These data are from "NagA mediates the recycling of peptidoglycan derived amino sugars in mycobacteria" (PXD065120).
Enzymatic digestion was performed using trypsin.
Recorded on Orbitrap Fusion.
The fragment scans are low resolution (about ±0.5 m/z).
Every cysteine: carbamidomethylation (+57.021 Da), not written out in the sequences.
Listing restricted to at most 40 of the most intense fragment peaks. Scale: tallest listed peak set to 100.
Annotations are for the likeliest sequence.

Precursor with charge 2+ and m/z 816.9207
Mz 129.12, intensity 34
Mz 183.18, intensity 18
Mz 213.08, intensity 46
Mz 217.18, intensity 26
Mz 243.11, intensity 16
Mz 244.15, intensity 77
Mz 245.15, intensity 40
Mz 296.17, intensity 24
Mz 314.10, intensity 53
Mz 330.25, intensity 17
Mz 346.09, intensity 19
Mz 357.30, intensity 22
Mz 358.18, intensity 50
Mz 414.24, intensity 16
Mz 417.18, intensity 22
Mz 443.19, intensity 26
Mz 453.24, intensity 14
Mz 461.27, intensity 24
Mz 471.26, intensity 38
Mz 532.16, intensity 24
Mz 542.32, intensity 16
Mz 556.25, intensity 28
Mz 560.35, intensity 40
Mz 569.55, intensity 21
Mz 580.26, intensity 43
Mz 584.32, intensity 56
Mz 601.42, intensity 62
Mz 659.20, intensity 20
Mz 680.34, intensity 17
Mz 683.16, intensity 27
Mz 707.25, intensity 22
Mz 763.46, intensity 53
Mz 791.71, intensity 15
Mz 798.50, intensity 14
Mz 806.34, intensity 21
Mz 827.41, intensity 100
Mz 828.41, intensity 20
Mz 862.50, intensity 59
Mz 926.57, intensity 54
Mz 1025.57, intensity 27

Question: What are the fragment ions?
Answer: y2 +PK 244.15; y3 +I 357.30; y5 +PM(ox) 601.42; y7 +PE 827.41; y7^2 414.24; y8 +V 926.57; y9 +V 1025.57; b4 461.27; b6 +FV 707.25; b7 +V 806.34; y1-H2O 129.12; y5-NH3 584.32; b4-H2O 443.19; a2 217.18; a5 580.26; y7 M+1 828.41

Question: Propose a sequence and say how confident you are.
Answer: FPDTFVVPEPM(ox)IPK [99%]

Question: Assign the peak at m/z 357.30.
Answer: m/z 357.30 represents y3, namely the last 3 residues (IPK), charge 1+.

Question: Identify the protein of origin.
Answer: Tryptophan--tRNA ligase (trpS, A0QSZ6), residues 173 to 186.